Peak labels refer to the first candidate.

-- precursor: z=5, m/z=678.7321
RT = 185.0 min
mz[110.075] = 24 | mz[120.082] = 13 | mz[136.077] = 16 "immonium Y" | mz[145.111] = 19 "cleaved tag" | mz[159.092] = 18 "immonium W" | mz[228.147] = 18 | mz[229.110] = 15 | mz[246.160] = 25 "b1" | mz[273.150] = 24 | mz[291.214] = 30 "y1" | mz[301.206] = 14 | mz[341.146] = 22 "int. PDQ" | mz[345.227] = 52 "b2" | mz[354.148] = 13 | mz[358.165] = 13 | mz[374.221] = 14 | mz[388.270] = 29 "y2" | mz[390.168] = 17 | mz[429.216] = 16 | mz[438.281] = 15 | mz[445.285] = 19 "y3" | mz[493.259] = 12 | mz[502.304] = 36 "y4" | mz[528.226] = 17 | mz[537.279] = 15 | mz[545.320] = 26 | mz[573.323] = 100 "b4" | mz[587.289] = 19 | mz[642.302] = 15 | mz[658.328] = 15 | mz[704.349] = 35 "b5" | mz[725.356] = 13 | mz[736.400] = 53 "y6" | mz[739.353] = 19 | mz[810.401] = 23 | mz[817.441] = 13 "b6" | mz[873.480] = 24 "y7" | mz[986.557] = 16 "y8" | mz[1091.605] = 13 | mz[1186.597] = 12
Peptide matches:
  [+144.1021]-TVPMMLTSPDQWDSEALDEILHYAGGPK[+144.1021] 0.90
Mass error: -9.5 ppm | Explained intensity: 56% | Bonds covered: 12 of 27 | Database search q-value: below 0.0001 | From protein: Transcriptional initiation protein Tat (DN052_12940, A0A2W1K142) | Measured neutral mass: 3388.624 Da

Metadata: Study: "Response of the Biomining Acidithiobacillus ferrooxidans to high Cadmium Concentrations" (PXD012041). Source species: Acidithiobacillus ferrooxidans ATCC 53993. Sample details: strain: ATCC 53993; material: cells; itraq mix: control (114), adapted to 100 mM CdSO4 (115), 60 min shock in 75 mM CdSO4 (116). The protease used was trypsin. The measurements were made on TripleTOF 5600.